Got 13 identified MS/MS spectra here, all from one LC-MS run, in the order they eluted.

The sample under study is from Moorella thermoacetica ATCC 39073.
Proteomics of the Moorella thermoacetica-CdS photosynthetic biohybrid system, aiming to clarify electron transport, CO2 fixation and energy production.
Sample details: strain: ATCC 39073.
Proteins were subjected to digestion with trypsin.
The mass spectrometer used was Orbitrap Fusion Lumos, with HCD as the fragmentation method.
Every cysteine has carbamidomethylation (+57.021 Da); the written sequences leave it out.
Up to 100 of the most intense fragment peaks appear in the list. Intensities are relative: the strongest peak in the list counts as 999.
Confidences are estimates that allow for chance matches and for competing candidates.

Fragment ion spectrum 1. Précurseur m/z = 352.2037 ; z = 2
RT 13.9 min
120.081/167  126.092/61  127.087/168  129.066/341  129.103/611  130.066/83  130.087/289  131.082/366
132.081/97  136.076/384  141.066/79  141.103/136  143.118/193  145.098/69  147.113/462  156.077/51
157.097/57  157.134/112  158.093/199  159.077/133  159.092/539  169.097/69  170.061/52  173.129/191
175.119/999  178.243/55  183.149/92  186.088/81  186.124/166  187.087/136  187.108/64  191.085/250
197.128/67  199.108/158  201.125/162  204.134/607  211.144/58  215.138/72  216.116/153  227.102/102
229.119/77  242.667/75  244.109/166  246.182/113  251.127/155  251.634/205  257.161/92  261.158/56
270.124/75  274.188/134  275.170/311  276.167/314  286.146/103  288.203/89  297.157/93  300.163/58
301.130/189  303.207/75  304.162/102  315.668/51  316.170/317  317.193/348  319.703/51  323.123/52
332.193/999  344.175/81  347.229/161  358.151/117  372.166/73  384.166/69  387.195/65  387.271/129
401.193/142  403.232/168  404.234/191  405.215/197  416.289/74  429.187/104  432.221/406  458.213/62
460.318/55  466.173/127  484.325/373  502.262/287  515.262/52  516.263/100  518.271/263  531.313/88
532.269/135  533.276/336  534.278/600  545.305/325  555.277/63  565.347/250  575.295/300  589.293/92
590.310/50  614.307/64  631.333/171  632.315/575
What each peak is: [(129.103, "y1-H2O"), (130.087, "y1-NH3"), (145.098, "a2"), (147.113, "y1"), (246.182, "y2"), (303.207, "y3"), (416.289, "y4"), (531.313, "y5")]
Suggested sequence: ATDLGVK
Confidence: very likely
Monoisotopic mass: 702.3912 Da; Intensity explained: 9%; Bonds covered: 5 of 6

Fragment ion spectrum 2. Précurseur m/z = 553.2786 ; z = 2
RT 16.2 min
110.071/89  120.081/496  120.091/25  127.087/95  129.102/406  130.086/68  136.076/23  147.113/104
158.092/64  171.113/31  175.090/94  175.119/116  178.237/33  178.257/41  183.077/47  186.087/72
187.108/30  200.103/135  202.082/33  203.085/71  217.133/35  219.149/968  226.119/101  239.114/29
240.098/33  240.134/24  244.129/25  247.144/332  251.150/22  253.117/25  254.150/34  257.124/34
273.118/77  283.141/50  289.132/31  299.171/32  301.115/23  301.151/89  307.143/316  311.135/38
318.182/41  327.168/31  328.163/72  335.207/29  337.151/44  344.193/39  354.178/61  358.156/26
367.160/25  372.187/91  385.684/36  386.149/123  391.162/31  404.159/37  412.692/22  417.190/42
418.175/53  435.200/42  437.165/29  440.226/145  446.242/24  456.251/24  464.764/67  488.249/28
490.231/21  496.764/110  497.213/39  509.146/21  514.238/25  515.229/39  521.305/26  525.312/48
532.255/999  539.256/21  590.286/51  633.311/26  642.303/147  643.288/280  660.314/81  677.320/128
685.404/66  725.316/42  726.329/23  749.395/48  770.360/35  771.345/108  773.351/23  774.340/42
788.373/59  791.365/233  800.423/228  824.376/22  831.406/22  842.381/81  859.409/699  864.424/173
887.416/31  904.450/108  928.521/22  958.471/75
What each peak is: [(120.081, "immonium F"), (129.102, "y1-H2O"), (130.086, "y1-NH3"), (147.113, "y1"), (171.113, "int(VA)"), (200.103, "int(AQ)"), (219.149, "a2"), (226.119, "int(QP)"), (247.144, "b2"), (257.124, "int(QQ)"), (289.132, "y2-H2O"), (299.171, "int(VAQ)"), (307.143, "y2"), (318.182, "b3"), (328.163, "int(AQQ)"), (354.178, "int(QQP)"), (386.149, "int(PQC)"), (417.190, "y3-H2O"), (418.175, "y3-NH3"), (435.200, "y3"), (446.242, "b4"), (515.229, "y4-NH3"), (532.255, "y4"), (643.288, "y5-NH3"), (660.314, "y5"), (771.345, "y6-NH3"), (788.373, "y6"), (842.381, "y7-NH3"), (859.409, "y7"), (958.471, "y8")]
Suggested sequence: FVAQQPQCK
Confidence: near certain
Monoisotopic mass: 1104.5386 Da; Intensity explained: 61%; Bonds covered: 8 of 8
Probably co-isolated: AMINSTNAER [z=2] - y1 175.119, b2 203.085, y5 590.286, y6 677.320, y7 791.365, y8 904.450

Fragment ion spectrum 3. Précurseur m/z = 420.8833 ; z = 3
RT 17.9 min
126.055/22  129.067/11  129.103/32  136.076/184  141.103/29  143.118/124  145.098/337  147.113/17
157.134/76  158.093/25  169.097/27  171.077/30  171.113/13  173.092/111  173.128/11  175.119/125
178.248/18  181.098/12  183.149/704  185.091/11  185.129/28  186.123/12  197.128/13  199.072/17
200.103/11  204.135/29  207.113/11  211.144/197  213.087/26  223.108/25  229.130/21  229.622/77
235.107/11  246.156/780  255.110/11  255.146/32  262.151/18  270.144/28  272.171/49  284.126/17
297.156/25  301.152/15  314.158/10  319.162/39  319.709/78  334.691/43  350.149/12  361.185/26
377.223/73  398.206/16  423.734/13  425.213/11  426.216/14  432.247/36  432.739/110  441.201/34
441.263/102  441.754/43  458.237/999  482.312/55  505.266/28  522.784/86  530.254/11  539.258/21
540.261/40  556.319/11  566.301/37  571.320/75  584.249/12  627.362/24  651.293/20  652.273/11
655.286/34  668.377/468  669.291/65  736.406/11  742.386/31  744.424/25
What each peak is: [(136.076, "immonium Y"), (158.093, "y1-NH3"), (175.119, "y1"), (199.072, "b2-H2O"), (255.146, "y2-NH3"), (272.171, "y2"), (319.709, "y5(2+)"), (377.223, "y6(2+)"), (432.247, "y7-H2O(2+)"), (432.739, "y7-NH3(2+)"), (482.312, "y4"), (522.784, "y8(2+)"), (566.301, "y9(2+)"), (736.406, "y6-NH3")]
Suggested sequence: ESYQDRPIPR
Confidence: near certain
Monoisotopic mass: 1259.6258 Da; Intensity explained: 15%; Bonds covered: 7 of 9
Probably co-isolated: TAPIPDAR [z=2] - b2 173.092, y2 246.156, b3 270.144, y3 361.185, y4 458.237, y5 571.320, y6 668.377

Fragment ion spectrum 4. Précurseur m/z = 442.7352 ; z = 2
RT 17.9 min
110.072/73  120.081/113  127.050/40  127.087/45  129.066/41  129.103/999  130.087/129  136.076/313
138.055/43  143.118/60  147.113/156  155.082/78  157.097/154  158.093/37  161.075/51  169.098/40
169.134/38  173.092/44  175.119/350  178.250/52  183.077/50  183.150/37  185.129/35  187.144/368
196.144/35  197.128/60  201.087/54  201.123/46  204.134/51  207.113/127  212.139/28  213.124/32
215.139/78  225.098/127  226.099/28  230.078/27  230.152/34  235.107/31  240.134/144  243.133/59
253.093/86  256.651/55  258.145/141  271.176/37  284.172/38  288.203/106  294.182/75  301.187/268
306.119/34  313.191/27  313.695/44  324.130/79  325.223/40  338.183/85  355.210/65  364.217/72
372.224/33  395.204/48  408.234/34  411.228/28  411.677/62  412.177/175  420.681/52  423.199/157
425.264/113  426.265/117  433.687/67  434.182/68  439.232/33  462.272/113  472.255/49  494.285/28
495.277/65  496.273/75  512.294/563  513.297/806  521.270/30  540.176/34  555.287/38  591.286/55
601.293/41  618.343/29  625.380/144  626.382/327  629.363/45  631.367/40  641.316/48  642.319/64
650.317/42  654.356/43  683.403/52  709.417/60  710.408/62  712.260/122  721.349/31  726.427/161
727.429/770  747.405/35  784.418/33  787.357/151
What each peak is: [(110.072, "immonium H"), (120.081, "immonium F"), (129.103, "y1-H2O"), (130.087, "y1-NH3"), (147.113, "y1"), (225.098, "a2"), (253.093, "b2"), (294.182, "y2"), (306.119, "b3-H2O"), (324.130, "b3"), (395.204, "a4"), (423.199, "b4"), (462.272, "y4"), (591.286, "b6"), (747.405, "y7")]
Suggested sequence: HDAVPAFK
Confidence: very likely
Monoisotopic mass: 883.4552 Da; Intensity explained: 21%; Bonds covered: 6 of 7
Probably co-isolated: YAEGYPGK [z=2] - y2 204.134, b2 235.107, y3 301.187, y5 521.270, y6 650.317, y7 721.349

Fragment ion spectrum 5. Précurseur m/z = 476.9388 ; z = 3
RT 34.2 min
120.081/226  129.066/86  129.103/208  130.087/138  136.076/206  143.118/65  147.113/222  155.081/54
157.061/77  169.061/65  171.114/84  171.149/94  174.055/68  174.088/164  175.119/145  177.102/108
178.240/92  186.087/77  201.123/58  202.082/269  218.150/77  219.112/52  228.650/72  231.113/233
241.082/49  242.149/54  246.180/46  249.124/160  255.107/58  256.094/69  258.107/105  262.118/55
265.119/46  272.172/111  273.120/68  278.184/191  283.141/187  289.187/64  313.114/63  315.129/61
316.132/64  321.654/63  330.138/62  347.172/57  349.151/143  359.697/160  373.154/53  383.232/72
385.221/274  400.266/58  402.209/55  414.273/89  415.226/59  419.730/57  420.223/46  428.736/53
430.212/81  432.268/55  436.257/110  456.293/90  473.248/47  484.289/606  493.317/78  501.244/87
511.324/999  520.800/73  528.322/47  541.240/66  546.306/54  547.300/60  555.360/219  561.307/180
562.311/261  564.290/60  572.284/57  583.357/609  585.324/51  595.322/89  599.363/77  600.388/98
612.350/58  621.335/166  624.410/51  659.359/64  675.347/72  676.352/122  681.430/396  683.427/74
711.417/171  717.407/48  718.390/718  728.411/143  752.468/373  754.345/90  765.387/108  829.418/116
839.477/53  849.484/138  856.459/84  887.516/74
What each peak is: [(120.081, "immonium F"), (129.103, "y1-H2O"), (130.087, "y1-NH3"), (147.113, "y1"), (201.123, "y2-NH3"), (218.150, "y2"), (283.141, "int(QPG)"), (289.187, "y3"), (347.172, "int(QFA)"), (359.697, "y7(2+)"), (385.221, "b3"), (430.212, "int(PGQF)"), (436.257, "y4"), (456.293, "a4"), (484.289, "b4"), (501.244, "int(PGQFA)"), (555.360, "a5"), (572.284, "int(PGQFAA)"), (583.357, "b5"), (621.335, "y6"), (711.417, "b6"), (718.390, "y7"), (829.418, "y8-NH3")]
Suggested sequence: LRDVVQPGQFAAK
Confidence: near certain
Monoisotopic mass: 1427.7885 Da; Intensity explained: 36%; Bonds covered: 9 of 12

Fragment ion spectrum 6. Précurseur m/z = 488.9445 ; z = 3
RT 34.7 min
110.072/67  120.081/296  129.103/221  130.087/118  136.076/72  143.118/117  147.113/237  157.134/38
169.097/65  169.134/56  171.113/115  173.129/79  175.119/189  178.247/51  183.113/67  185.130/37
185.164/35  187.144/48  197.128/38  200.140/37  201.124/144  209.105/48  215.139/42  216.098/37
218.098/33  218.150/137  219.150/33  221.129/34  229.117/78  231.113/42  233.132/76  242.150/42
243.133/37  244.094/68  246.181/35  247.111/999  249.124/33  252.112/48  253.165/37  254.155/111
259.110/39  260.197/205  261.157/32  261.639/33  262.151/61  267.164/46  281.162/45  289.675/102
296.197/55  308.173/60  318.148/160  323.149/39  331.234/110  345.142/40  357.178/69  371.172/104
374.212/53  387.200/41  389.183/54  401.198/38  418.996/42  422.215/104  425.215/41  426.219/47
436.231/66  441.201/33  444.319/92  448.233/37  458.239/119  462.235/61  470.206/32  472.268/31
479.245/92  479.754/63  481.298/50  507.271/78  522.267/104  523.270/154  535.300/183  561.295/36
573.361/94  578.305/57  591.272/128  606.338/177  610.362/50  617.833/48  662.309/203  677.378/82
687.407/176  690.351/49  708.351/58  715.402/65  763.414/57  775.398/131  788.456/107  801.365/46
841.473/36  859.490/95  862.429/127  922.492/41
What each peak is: [(110.072, "immonium H"), (129.103, "y1-H2O"), (130.087, "y1-NH3"), (143.118, "a2"), (147.113, "y1"), (171.113, "b2"), (200.140, "y2-H2O"), (201.124, "y2-NH3"), (218.150, "y2"), (308.173, "b3"), (323.149, "int(AHN)"), (331.234, "y3"), (345.142, "int(TNE)"), (357.178, "int(NEL)"), (422.215, "b4"), (436.231, "int(AHNL)"), (444.319, "y4"), (535.300, "b5"), (573.361, "y5"), (606.338, "b6"), (677.378, "b7"), (687.407, "y6"), (788.456, "y7"), (841.473, "y8-H2O"), (859.490, "y8")]
Suggested sequence: VAHNLAATNELLAK
Confidence: near certain
Monoisotopic mass: 1463.8096 Da; Intensity explained: 31%; Bonds covered: 12 of 13
Probably co-isolated: LSLAEAESR [z=2] - y1 175.119, y2 262.151, y4 462.235, y5 591.272, y6 662.309, y7 775.398, y8 862.429

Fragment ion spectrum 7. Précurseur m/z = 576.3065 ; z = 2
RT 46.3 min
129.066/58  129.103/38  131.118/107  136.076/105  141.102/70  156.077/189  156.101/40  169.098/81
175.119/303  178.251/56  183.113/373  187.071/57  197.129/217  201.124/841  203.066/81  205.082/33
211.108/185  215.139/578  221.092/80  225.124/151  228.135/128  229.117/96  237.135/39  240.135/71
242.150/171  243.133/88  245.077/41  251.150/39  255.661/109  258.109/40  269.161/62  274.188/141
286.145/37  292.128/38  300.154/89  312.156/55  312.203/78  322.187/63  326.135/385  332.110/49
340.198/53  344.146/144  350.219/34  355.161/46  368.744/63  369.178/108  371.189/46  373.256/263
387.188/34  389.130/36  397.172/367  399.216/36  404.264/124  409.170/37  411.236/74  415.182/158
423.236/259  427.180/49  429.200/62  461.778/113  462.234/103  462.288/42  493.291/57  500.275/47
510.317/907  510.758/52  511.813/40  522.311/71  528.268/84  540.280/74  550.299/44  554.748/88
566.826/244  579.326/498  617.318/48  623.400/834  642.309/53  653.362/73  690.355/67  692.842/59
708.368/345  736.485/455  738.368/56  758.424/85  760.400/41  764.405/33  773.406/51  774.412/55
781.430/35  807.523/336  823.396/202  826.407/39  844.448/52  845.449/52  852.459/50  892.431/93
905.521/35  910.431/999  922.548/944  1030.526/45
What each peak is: [(156.077, "y1"), (225.124, "b2-NH3"), (242.150, "b2"), (251.150, "y2-H2O"), (269.161, "y2"), (322.187, "y3-H2O"), (340.198, "y3"), (371.189, "b3"), (411.236, "y4"), (510.758, "y9-H2O(2+)"), (540.280, "y5"), (653.362, "y6")]
Suggested sequence: LQEQLEAAIH
Confidence: very likely
Monoisotopic mass: 1150.5982 Da; Intensity explained: 7%; Bonds covered: 8 of 9
Probably co-isolated: EVDALIHVVR [z=2] - y1 175.119, b2 229.117, y2 274.188, b3 344.146, y3 373.256, b4 415.182, y4 510.317, b5 528.268, y5 623.400, y6 736.485, y7 807.523, y8 922.548

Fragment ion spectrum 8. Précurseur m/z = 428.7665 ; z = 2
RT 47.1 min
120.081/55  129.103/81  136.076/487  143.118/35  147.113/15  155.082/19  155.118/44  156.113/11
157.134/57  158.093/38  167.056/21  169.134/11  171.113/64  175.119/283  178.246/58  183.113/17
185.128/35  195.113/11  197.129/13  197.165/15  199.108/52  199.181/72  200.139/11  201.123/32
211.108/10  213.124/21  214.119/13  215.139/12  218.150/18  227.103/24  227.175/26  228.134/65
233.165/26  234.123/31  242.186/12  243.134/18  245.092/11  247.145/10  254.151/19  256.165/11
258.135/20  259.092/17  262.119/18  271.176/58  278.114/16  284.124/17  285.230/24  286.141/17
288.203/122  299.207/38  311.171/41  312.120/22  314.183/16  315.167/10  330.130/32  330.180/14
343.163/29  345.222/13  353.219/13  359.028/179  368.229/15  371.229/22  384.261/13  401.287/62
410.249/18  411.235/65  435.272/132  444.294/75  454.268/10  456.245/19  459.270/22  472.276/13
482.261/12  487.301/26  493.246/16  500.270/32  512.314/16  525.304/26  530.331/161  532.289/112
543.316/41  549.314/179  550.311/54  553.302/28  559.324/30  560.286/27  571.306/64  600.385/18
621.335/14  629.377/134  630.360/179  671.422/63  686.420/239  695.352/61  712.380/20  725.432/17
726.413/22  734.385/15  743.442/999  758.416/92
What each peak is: [(143.118, "a2"), (158.093, "y1-NH3"), (171.113, "b2"), (175.119, "y1"), (200.139, "a3"), (214.119, "int(GGV)"), (228.134, "b3"), (271.176, "y2-NH3"), (286.141, "int(GVE)"), (288.203, "y2"), (343.163, "int(GGVE)"), (384.261, "y3-NH3"), (401.287, "y3"), (456.245, "b5"), (530.331, "y4"), (686.420, "y6"), (725.432, "y7-H2O"), (726.413, "y7-NH3"), (743.442, "y7")]
Suggested sequence: IGGVEILR
Confidence: near certain
Monoisotopic mass: 855.5178 Da; Intensity explained: 39%; Bonds covered: 7 of 7
Probably co-isolated: KIEEAYNFIR [z=3] - b2 242.186, b3 371.229, y3 435.272, b4 500.270, y4 549.314, b5 571.306, y5 712.380

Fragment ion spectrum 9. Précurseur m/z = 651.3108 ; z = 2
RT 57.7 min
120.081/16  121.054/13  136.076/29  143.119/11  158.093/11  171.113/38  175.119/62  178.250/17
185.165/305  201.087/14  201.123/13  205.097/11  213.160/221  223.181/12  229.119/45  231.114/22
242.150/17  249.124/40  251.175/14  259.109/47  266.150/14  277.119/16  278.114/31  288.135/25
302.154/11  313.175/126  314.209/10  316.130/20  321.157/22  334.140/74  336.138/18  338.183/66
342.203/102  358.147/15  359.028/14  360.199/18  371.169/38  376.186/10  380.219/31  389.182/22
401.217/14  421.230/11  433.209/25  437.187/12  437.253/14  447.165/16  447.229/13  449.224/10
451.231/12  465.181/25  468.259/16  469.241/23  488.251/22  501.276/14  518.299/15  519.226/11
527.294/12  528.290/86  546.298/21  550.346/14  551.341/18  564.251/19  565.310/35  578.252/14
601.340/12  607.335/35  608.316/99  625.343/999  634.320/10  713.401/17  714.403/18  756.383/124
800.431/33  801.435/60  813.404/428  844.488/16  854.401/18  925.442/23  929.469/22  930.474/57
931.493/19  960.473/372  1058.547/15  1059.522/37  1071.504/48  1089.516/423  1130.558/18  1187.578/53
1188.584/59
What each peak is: [(136.076, "immonium Y"), (278.114, "b2"), (854.401, "y7"), (925.442, "y8")]
Suggested sequence: YNVAAGTWEYK
Confidence: very likely
Monoisotopic mass: 1300.6088 Da; Intensity explained: 2%; Bonds covered: 3 of 10
Probably co-isolated: IVEFGMPPAGQR [z=2] - y1 175.119, b2 213.160, b3 342.203, y3 360.199, y5 528.290, y6 625.343, y7 756.383, y8 813.404, y9 960.473, y10 1089.516, y11 1188.584

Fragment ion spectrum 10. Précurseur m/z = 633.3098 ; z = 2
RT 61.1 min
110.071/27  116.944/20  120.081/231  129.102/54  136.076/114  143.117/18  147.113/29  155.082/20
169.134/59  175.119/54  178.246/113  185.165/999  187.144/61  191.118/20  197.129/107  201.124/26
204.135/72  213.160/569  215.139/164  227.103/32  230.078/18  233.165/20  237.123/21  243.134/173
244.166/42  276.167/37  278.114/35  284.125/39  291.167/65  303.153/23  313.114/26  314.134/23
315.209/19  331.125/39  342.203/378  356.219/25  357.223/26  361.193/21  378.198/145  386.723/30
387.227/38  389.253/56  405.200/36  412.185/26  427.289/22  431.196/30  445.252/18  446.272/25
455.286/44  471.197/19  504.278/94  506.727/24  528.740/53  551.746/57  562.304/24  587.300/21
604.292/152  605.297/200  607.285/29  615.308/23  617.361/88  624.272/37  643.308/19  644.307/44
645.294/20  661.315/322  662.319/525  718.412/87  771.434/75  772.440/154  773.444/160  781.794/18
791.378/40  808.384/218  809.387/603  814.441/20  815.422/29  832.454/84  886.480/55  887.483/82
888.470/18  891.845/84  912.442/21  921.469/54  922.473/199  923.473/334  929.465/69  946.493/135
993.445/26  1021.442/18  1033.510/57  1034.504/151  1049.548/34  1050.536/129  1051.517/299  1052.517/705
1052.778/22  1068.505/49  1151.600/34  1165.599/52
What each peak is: [(120.081, "immonium F"), (175.119, "y1"), (276.167, "y2"), (389.253, "y3"), (504.278, "y4"), (617.361, "y5"), (718.412, "y6"), (814.441, "y7-H2O"), (815.422, "y7-NH3"), (832.454, "y7"), (929.465, "y8-NH3"), (946.493, "y8")]
Suggested sequence: DGFNNTLDITR
Confidence: very likely
Monoisotopic mass: 1264.6048 Da; Intensity explained: 10%; Bonds covered: 8 of 10
Probably co-isolated: VIEIFGPESSGK [z=2] - y1 147.113, y2 204.135, b2 213.160, y3 291.167, b3 342.203, y4 378.198, b4 455.286, y6 604.292, y7 661.315, y8 808.384, y9 921.469

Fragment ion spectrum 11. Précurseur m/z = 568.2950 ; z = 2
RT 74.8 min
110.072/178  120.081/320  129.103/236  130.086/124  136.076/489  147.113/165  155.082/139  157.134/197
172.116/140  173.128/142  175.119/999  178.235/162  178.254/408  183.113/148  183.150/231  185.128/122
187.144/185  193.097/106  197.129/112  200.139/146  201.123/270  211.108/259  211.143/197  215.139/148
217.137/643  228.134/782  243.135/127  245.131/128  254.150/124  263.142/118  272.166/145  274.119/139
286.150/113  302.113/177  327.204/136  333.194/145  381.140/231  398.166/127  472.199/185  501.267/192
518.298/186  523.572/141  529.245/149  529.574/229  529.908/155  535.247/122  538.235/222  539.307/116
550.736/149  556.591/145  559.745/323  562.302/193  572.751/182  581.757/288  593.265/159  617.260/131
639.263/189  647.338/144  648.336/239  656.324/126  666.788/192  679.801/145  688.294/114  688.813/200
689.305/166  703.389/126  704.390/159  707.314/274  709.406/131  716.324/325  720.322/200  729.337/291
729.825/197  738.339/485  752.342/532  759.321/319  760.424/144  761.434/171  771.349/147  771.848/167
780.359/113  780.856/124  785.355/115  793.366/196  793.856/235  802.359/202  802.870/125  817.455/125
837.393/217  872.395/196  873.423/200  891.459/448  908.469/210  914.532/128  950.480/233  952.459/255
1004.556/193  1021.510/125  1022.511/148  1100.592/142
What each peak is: [(129.103, "y1-H2O"), (130.086, "y1-NH3"), (147.113, "y1"), (217.137, "a2"), (245.131, "b2"), (333.194, "y2"), (562.302, "y5"), (891.459, "y8"), (1004.556, "y9")]
Suggested sequence: MLDTLASAWK
Confidence: very likely
Monoisotopic mass: 1134.5743 Da; Intensity explained: 11%; Bonds covered: 5 of 9

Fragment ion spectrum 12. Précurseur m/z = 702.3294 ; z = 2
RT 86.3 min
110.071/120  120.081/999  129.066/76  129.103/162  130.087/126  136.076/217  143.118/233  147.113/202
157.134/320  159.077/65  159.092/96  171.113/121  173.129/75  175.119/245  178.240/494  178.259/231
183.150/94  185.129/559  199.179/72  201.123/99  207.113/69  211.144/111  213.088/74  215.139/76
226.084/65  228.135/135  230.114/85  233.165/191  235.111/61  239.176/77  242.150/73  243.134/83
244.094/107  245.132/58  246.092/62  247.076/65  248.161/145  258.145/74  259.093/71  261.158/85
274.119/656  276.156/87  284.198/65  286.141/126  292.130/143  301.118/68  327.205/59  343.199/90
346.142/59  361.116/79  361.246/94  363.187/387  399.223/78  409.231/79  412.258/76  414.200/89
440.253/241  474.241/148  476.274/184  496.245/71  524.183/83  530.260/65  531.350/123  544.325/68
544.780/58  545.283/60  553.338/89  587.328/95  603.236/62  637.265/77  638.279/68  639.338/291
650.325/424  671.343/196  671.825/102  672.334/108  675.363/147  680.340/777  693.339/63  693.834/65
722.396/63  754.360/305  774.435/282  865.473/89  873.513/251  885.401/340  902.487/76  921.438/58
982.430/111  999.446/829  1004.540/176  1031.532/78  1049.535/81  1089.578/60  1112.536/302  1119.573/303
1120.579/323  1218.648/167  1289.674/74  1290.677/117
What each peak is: [(120.081, "immonium F"), (129.103, "y1-H2O"), (130.087, "y1-NH3"), (136.076, "immonium Y"), (147.113, "y1"), (258.145, "y2-H2O"), (274.119, "b3-H2O"), (276.156, "y2"), (292.130, "b3"), (361.116, "int(NMD)"), (363.187, "y3"), (476.274, "y4"), (524.183, "int(NMDY)"), (639.338, "y5"), (754.360, "y6"), (885.401, "y7"), (982.430, "y8-NH3"), (999.446, "y8"), (1112.536, "y9")]
Suggested sequence: GSFLNMDYLSEK
Confidence: near certain
Monoisotopic mass: 1402.6439 Da; Intensity explained: 34%; Bonds covered: 9 of 11
Probably co-isolated: IAVDMVNEGLITK [z=2] - b2 185.129, y2 248.161, b3 284.198, y3 361.246, b4 399.223, y5 531.350, y7 774.435, y8 873.513, y9 1004.540, y10 1119.573, y11 1218.648, y12 1289.674

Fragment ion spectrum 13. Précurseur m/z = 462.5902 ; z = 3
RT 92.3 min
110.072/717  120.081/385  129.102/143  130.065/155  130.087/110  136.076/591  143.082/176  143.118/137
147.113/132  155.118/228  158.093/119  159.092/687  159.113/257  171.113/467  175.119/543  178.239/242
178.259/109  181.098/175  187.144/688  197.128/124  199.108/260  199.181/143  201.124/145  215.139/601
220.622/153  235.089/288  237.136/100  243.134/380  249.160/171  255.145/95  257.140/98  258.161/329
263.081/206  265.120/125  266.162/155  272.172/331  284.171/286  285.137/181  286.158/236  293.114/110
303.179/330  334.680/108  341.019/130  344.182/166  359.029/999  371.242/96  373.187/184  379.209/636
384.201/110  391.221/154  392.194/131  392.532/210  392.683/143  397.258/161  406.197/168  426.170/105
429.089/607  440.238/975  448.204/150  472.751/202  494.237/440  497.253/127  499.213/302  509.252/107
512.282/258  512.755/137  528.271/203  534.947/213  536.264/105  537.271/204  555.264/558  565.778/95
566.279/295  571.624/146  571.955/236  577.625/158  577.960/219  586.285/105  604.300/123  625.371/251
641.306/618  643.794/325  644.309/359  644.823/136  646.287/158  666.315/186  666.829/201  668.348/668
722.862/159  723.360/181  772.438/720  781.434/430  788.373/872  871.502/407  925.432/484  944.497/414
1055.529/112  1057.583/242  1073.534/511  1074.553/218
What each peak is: [(110.072, "immonium H"), (120.081, "immonium F"), (129.102, "y1-H2O"), (130.087, "y1-NH3"), (143.082, "b2"), (147.113, "y1"), (159.092, "immonium W"), (266.162, "y2-H2O"), (284.171, "y2"), (397.258, "y3"), (497.253, "b5-H2O"), (512.282, "y4"), (625.371, "y5"), (772.438, "y6"), (871.502, "y7"), (1057.583, "y8")]
Suggested sequence: AASVWVFLDIHK
Confidence: near certain
Monoisotopic mass: 1384.7503 Da; Intensity explained: 18%; Bonds covered: 9 of 11